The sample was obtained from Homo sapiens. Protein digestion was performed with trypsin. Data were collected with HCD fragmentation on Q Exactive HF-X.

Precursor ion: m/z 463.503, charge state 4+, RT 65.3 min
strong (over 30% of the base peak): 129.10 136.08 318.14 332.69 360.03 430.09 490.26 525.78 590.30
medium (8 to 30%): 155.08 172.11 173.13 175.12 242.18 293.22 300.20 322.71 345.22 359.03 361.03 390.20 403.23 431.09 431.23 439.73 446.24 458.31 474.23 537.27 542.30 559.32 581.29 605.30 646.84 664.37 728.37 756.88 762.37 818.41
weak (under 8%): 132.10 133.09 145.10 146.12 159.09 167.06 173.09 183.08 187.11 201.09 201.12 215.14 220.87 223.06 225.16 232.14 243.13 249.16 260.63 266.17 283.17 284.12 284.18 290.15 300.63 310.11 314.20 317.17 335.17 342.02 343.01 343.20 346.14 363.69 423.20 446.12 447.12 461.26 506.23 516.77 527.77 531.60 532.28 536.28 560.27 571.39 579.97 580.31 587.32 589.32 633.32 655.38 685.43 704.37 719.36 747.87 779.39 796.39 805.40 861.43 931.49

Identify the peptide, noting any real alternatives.
LKPGYLEATVDWFRR - high, 99%

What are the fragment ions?
175.12 (y1); 664.37 (y4); 332.69 (y4^2); 779.39 (y5); 390.20 (y5^2); 439.73 (y6^2); 490.26 (y7^2); 525.78 (y8^2); 590.30 (y9^2); 646.84 (y10^2); 728.37 (y11^2); 756.88 (y12^2); 805.40 (y13^2); 537.27 (y13^3); 579.97 (y14^3); 242.18 (b2); 559.32 (b5); 314.20 (y2-NH3); 461.26 (y3-NH3); 762.37 (y5-NH3); 861.43 (y6-NH3); 516.77 (y8-H2O^2); 581.29 (y9-H2O^2); 747.87 (y12-H2O^2); 225.16 (b2-NH3); 542.30 (b5-NH3); 655.38 (b6-NH3); 145.10 (int AT-CO); 155.08 (int PG); 173.09 (int AT); 173.13 (int TV-CO); 183.08 (int EA-H2O); 201.09 (int EA); 201.12 (int TV); 215.14 (int LE-CO); 243.13 (int LE); 318.14 (int PGY); 431.23 (int PGYL); 446.24 (int KPGY); 560.27 (int PGYLE); 136.08 (Imm-Y); 159.09 (Imm-W); 580.31 (y14^3 iso1)

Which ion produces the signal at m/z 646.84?
Peak at m/z 646.84, assigned y10^2: the last 10 residues (LEATVDWFRR), charge 2+.

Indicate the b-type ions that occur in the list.
b2 and b5.

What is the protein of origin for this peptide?
Inorganic pyrophosphatase (PPA1, Q15181), residues 178 to 192.